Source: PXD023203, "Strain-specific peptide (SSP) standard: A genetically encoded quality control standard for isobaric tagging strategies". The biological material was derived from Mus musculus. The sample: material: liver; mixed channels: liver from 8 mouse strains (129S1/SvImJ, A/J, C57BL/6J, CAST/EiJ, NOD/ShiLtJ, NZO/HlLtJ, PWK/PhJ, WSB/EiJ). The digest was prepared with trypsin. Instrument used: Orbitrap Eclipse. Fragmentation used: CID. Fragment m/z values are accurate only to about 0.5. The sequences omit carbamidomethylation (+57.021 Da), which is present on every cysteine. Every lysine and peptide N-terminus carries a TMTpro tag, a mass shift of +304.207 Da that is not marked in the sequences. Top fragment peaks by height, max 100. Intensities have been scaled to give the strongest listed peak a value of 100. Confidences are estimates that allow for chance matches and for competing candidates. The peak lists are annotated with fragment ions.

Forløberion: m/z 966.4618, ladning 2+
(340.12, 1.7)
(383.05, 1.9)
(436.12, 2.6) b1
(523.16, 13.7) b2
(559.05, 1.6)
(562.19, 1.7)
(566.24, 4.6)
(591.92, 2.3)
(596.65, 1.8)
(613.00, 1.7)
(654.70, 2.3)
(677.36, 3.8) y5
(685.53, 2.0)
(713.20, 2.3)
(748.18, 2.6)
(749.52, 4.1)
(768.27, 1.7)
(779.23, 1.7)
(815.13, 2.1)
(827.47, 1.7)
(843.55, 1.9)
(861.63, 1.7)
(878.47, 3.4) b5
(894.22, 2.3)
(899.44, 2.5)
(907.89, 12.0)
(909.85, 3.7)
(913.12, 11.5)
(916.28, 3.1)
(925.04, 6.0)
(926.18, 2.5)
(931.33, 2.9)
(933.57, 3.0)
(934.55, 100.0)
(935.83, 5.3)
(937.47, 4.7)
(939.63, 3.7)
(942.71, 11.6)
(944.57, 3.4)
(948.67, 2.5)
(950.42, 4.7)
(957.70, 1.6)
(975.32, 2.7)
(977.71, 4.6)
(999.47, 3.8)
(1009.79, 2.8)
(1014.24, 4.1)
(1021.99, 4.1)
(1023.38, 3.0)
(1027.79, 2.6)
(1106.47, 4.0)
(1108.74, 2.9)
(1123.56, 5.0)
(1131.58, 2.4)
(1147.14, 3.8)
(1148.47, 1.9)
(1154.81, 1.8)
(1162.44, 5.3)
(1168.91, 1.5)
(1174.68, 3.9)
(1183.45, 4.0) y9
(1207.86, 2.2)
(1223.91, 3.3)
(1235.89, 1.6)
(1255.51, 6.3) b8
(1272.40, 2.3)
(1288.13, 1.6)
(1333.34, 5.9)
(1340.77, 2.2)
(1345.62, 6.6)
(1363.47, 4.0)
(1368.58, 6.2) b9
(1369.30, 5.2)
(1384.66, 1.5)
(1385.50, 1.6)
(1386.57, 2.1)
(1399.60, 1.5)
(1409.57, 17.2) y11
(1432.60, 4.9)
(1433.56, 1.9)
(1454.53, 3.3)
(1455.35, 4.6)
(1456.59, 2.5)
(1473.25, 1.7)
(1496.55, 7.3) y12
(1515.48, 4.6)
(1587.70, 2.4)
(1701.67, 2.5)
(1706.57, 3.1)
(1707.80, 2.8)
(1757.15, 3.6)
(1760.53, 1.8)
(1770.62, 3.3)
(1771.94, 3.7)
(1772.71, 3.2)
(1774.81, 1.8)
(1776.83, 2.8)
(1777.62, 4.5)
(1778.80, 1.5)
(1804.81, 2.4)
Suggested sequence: MSPEEFTEIM[Oxidation]NQR
Probability: 99%
Mods: oxidation on M10; Monoisotopic mass: 1930.9089 Da; Precursor error: +0.1 ppm; Cleavages seen: 6 of 12; Species: Mus musculus; Measured neutral mass: 1930.909 Da